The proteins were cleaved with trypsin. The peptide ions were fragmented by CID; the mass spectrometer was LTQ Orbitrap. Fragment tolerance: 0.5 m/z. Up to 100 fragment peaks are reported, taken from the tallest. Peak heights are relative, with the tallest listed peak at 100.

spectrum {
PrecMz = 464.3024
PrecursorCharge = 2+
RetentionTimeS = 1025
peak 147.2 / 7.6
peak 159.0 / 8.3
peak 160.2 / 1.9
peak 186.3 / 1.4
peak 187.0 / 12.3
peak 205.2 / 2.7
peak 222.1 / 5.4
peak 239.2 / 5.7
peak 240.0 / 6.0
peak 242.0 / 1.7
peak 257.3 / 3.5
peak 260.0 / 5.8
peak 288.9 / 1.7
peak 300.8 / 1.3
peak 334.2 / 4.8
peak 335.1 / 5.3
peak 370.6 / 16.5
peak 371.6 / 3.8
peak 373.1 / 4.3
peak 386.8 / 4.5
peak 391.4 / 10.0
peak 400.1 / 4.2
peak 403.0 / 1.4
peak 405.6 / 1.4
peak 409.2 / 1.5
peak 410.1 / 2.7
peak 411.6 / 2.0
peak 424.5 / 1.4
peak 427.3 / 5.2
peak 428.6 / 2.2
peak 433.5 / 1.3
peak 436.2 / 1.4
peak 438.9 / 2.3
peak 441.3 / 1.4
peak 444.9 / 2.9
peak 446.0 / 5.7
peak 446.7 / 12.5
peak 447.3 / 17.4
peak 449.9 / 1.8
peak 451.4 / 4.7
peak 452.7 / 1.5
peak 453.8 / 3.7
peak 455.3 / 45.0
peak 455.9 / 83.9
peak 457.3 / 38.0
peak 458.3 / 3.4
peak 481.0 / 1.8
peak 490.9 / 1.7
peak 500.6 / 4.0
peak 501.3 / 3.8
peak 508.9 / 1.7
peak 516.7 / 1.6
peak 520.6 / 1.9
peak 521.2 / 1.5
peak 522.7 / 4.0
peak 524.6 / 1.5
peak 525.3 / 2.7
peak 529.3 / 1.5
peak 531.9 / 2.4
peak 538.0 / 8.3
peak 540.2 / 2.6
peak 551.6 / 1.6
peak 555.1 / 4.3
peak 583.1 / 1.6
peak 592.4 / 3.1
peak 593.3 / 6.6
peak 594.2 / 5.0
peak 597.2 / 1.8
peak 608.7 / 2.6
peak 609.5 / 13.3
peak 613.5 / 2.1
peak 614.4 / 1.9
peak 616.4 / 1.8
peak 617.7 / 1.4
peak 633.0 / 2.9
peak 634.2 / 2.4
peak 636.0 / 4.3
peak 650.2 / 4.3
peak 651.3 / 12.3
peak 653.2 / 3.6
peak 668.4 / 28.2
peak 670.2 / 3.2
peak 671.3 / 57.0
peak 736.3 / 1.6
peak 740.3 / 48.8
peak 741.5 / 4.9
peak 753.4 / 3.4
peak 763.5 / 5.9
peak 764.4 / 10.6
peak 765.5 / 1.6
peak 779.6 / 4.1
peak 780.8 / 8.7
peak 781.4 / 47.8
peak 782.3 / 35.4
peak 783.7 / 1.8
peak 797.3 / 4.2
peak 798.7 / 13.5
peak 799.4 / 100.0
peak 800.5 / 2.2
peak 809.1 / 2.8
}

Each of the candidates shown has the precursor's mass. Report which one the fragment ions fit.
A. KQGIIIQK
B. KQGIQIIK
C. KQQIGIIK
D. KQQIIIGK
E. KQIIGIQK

B.

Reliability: 0.99
Fragment annotation: y(1) at 147.2; b(2)-H2O at 239.2; y(3) at 373.1; b(7) 2+ at 391.4; b(4)-NH3 at 410.1; b(4) at 427.3; precursor-H2O 2+ at 455.3; y(4) at 501.3; b(6)-NH3 at 651.3; b(6) at 668.4; y(6) at 671.3; b(7)-H2O at 763.5; b(7)-NH3 at 764.4; b(7)-NH3 M+1 at 765.5; b(7) at 781.4; y(7) at 799.4; y(7) M+1 at 800.5